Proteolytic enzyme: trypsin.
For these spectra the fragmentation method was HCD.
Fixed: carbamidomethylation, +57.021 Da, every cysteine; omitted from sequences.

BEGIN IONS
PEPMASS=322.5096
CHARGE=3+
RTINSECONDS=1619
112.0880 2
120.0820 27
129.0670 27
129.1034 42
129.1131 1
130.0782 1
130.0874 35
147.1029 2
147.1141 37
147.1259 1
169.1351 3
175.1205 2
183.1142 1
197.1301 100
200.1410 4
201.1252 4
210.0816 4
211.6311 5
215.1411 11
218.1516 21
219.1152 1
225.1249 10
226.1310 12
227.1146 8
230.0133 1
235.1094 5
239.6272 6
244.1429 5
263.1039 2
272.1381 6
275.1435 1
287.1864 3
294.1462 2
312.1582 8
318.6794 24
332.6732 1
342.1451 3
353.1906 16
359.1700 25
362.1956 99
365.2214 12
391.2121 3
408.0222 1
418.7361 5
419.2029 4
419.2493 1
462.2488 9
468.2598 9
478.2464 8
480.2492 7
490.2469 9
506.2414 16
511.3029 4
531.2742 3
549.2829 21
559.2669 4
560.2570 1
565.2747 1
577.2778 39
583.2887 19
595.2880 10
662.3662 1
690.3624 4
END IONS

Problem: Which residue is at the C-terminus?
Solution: It is lysine (K).

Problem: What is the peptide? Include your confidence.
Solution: EISRDFAK 99%

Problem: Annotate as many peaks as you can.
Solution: 362.1956 (y6 2+), 129.1034 (y1-H2O), 147.1141 (y1), 130.0874 (y1-NH3), 120.0820 (imm(F)), 359.1700 (internal-SRD), 318.6794 (y5 2+), 218.1516 (y2), 583.2887 (b5-H2O), 506.2414 (internal-SRDF), 353.1906 (y6-H2O 2+), 365.2214 (y3), 226.1310 (internal-SR-H2O), 215.1411 (a2), 225.1249 (b2-H2O), 468.2598 (b4-H2O), 490.2469 (internal-RDFA), 312.1582 (b3-H2O), 480.2492 (y4), 272.1381 (internal-RD), 418.7361 (y7 2+), 244.1429 (internal-SR), 235.1094 (internal-DF-CO), 200.1410 (y2-H2O), 201.1252 (y2-NH3), 112.0880 (imm(R-NH3)), 263.1039 (internal-DF), 129.1131 (imm(R)), 183.1142 (y3 2+), 219.1152 (internal-FA)

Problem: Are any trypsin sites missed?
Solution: 1 found, after R4.